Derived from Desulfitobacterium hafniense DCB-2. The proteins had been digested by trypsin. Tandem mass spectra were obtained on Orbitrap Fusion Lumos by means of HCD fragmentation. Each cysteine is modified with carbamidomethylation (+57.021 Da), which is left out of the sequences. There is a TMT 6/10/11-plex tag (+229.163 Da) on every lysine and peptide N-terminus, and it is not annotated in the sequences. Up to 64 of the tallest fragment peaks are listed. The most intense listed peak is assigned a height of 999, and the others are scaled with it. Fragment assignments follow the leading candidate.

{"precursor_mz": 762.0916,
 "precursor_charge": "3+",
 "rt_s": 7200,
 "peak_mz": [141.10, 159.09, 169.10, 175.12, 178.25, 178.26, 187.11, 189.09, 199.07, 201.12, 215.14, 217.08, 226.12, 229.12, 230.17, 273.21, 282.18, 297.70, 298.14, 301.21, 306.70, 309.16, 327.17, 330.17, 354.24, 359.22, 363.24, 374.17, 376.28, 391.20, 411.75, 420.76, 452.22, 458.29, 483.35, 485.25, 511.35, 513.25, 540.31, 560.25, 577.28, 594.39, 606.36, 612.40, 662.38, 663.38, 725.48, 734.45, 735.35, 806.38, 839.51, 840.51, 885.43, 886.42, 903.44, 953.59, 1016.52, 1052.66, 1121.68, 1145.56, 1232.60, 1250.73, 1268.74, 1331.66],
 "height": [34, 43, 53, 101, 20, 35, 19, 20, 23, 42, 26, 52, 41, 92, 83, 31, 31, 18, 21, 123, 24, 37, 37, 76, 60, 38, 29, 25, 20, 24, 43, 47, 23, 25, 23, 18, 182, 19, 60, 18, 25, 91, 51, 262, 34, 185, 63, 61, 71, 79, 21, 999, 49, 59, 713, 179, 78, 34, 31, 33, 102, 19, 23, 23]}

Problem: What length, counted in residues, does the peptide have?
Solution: Residue count: 19.

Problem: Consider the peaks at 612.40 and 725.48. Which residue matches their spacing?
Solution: The distance between the peaks is 113.08, which fits the residue mass of leucine or isoleucine (L/I), 113.08.

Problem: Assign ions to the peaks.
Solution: 175.12 y1; 391.20 y3; 577.28 y4; 735.35 y6; 806.38 y7; 903.44 y8; 452.22 y8²⁺; 1016.52 y9; 1145.56 y10; 1232.60 y11; 1331.66 y12; 301.21 b1; 511.35 b3; 612.40 b4; 725.48 b5; 840.51 b6; 953.59 b7; 1052.66 b8; 1268.74 b10; 374.17 y3-NH3; 560.25 y4-NH3; 885.43 y8-H2O; 886.42 y8-NH3; 594.39 b4-H2O; 1121.68 b9-H2O; 1250.73 b10-H2O; 273.21 a1; 483.35 a3; 141.10 internal-PA-CO; 169.10 internal-PA; 187.11 internal-VS; 189.09 internal-SE-CO; 199.07 internal-SE-H2O; 201.12 internal-LD-CO; 215.14 internal-LT; 217.08 internal-SE; 226.12 internal-PAG; 229.12 internal-LD; 282.18 internal-IPA; 327.17 internal-PAGT; 330.17 internal-TLD; 513.25 internal-PAGTW; 540.31 internal-PLTLD; 159.09 imm(W); 230.17 intact tag

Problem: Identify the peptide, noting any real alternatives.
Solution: APLTLDIVSEIPAGTWSER
P(correct): 99%